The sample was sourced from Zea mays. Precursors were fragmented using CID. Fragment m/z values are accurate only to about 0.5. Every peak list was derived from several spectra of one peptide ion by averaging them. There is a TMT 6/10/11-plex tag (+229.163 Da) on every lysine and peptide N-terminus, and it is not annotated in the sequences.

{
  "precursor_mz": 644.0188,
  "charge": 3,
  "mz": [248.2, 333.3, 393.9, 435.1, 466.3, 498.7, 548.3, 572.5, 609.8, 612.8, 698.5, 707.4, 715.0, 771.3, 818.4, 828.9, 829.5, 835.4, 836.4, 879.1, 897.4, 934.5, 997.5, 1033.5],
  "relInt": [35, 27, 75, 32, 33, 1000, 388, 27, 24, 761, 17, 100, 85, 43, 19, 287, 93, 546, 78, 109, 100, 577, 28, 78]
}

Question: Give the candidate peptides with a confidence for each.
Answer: HVVFGQVVEGM[Oxidation]DIVR, probability 0.99

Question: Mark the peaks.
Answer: b7^2+ 498.7 | b9^2+ 612.8 | y8 934.5 | y7 835.4 | b8^2+ 548.3 | b13^2+ 828.9 | b6 897.4 | b11^2+ 715.0 | y9 1033.5 | y7 isotope 836.4 | b2 466.3 | y10-18^2+ 572.5 | y11^2+ 609.8